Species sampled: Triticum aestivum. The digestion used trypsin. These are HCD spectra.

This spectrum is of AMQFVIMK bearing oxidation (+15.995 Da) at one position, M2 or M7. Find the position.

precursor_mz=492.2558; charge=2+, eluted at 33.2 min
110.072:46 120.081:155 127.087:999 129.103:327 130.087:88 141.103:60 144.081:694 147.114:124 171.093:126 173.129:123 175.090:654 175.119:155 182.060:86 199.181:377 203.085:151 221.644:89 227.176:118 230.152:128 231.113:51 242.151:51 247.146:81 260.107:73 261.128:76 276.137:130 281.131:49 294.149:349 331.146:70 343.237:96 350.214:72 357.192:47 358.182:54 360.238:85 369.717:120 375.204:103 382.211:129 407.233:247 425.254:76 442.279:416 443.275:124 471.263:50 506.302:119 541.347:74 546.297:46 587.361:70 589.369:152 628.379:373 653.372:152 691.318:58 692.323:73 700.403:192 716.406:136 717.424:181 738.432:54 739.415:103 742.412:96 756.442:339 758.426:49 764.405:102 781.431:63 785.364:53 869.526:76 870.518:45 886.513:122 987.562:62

Result: site M7, AMQFVIM(+15.99)K. Placement on M7 fits y2 at 294.149, y3 at 407.233 and y5 at 653.372; placement on M2 does not.

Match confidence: 99%
Matched peaks:
y1: 147.114
y2: 294.149
y3: 407.233
y4: 506.302
y5: 653.372
y6: 781.431
b2: 203.085
b3: 331.146
y1-H2O: 129.103
y1-NH3: 130.087
y2-CH4SO: 230.152
y2-H2O: 276.137
y3-CH4SO: 343.237
y5-CH4SO: 589.369
y6-NH3: 764.405
a2: 175.090
int QFV: 375.204
Imm-F: 120.081
Probably co-isolated: ILQSVPLGR [z=2] - y1 175.119, b2 227.176, y4 442.279, y5 541.347, y6 628.379, y7 756.442, y8 869.526